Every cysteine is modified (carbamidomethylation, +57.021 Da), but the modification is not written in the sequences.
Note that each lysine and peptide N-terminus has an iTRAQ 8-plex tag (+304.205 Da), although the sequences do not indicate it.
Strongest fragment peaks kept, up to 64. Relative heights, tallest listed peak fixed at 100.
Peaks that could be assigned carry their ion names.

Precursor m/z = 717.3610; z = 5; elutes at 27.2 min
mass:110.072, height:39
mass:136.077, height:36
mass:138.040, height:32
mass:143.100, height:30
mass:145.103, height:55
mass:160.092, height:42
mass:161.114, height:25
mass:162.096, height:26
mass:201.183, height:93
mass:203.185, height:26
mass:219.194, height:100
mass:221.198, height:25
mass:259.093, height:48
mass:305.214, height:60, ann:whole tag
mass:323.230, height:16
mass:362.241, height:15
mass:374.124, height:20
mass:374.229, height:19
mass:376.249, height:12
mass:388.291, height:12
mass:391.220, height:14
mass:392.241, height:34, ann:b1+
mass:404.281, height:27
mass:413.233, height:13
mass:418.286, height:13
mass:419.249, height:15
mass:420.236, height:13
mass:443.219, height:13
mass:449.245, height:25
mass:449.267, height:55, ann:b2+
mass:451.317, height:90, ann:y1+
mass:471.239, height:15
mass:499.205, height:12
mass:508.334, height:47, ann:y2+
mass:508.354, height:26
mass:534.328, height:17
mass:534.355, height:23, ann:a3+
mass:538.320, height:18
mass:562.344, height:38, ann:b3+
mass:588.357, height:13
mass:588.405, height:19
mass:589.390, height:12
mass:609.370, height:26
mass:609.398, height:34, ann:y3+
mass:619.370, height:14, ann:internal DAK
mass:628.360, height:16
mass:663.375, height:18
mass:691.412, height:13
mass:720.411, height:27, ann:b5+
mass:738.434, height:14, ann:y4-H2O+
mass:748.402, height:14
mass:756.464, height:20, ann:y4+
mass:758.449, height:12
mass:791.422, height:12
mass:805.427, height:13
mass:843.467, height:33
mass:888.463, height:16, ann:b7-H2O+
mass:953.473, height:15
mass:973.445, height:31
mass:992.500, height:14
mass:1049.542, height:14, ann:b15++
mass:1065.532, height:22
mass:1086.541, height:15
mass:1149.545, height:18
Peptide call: SGITGEGGDAKEEEEDEEAVVSFTGK (90%)
Modifications: only the fixed ones | Molecular formula: C131[13C]21H244N37[15N]3O58 | Calculated monoisotopic mass: 3581.7989 Da | Error: -8.4 ppm | Explained intensity: 29% | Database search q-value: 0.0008 | Protein match: Eukaryotic translation initiation factor 5B (Ahy_B09g099370, A0A444XUI5) | Observed mass: 3581.769 Da | Order not shown by the fragments: T4-G5, E6-E15, D16-S22

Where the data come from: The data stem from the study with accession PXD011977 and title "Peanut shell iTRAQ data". Sample organism: Arachis hypogaea. Recorded for this sample: run type: fraction series; material: shell; extract: high-pH reversed-phase peptide fraction; itraq channels: mixed treatment conditions. Enzyme: trypsin. For these measurements the instrument was TripleTOF 5600.